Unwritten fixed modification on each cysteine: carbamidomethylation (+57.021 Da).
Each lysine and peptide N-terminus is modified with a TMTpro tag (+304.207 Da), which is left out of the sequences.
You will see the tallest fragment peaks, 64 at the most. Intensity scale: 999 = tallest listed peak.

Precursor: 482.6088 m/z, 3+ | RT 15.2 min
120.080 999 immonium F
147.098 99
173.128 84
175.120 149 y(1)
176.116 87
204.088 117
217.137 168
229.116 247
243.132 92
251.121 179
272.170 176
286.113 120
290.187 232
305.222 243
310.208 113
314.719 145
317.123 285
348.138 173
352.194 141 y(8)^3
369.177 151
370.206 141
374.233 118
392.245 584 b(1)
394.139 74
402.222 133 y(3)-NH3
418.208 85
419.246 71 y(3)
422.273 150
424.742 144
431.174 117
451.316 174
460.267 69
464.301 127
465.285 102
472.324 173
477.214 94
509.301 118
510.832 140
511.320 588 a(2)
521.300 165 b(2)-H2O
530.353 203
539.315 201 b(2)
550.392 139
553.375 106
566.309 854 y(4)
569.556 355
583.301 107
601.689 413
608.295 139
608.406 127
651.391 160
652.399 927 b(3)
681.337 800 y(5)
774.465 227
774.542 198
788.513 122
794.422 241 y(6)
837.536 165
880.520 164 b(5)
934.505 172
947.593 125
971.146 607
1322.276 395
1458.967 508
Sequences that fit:
  SFILDFMLR: 0.80
  SFLLDFMLR: 0.20
The I/L forms fit the peaks equally well.

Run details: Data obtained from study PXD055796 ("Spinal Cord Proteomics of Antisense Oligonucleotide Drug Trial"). The sample derives from Homo sapiens. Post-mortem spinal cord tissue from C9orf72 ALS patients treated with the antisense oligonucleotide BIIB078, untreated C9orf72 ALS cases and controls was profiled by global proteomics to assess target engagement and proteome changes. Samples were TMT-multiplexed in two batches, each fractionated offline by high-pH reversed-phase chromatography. Experimental condition: run type: fraction series; material: spinal cord tissue; extract: high-pH reversed-phase peptide fraction; fraction: 43. Enzymatic digestion was performed using trypsin. Setup: Orbitrap Astral, HCD.